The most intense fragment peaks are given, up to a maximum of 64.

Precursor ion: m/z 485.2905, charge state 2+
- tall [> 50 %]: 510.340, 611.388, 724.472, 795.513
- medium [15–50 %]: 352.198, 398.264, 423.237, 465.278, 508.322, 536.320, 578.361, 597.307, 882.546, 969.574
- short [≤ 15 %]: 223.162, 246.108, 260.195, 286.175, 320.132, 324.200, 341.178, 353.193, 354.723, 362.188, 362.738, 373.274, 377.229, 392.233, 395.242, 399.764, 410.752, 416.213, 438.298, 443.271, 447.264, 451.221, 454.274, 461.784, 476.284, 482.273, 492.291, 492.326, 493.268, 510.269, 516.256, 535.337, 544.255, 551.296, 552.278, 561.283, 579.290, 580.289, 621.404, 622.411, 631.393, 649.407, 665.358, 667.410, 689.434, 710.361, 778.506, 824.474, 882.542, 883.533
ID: SSALTHILK (0.99)
Mods: none; Molecular formula: C43H76N12O13; Calculated monoisotopic mass: 968.5655 Da; Mass error: +1.0 ppm; Explained intensity: 58%; Backbone bonds with an ion: 7 of 8; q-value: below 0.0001; Protein match: DUF983 domain-containing protein (SAMN05444388_101178, A0A1M6RKD0); Position in protein: 2-10; Observed mass: 968.566 Da
Fragment assignments:
246.108  b3
260.195  y2
286.175  int ALT
341.178  b4-H2O
352.198  int LTH
362.738  y6(2+)
373.274  y3
398.264  y7(2+)
423.237  int ALTH
476.284  precursor-H2O(2+)
492.326  y4-H2O
510.340  y4
579.290  b6-H2O
597.307  b6
611.388  y5
724.472  y6
795.513  y7
882.542  y8
969.574  precursor

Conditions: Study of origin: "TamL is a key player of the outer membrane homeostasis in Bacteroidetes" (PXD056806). The sample was prepared from Flavobacterium johnsoniae. Recorded for this sample: medium: CYE medium. Digestion enzyme: trypsin. Tandem mass spectra were obtained on timsTOF Pro.